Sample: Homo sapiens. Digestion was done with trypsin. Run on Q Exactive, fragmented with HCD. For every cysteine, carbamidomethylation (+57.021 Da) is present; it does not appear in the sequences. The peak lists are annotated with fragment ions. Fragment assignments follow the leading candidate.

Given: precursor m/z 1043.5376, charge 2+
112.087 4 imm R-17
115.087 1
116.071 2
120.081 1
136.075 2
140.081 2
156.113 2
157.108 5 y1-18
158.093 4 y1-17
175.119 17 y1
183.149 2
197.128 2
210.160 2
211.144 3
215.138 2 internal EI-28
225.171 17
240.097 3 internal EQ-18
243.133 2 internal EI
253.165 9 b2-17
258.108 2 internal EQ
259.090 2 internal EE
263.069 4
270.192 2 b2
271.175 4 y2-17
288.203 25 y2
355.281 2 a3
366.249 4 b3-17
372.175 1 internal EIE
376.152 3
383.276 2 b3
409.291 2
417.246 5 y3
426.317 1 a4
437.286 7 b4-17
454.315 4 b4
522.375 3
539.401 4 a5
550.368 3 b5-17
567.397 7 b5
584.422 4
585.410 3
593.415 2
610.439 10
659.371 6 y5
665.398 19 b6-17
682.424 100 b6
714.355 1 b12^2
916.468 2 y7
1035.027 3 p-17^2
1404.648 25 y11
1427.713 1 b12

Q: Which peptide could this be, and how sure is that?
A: RLLALDPMMEQEIEEIR
Estimated confidence: 99%
Also possible: none close